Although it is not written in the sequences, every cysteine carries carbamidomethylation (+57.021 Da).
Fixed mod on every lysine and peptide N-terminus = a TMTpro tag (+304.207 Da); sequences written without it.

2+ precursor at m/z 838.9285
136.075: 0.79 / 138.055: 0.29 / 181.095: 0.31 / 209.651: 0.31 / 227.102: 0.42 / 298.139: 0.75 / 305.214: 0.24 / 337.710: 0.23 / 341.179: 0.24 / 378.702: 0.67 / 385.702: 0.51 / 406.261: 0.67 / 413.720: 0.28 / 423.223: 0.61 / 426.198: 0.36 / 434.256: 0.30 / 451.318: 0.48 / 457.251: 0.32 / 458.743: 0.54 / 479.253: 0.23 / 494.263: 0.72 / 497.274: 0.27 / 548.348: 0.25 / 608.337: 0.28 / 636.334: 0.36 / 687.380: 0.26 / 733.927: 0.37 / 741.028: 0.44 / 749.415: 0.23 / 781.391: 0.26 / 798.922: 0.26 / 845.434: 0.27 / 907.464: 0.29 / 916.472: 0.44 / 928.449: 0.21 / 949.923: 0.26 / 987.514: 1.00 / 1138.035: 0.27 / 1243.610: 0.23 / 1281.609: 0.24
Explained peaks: nothing assigned
Leading candidate: no peptide assigned
Precursor neutral mass: 1675.842 Da

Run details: The material is from Homo sapiens. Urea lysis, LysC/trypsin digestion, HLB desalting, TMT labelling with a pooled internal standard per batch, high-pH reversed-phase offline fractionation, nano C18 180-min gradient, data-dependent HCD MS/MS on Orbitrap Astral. Cleaved with trypsin. Acquired on Orbitrap Astral with HCD.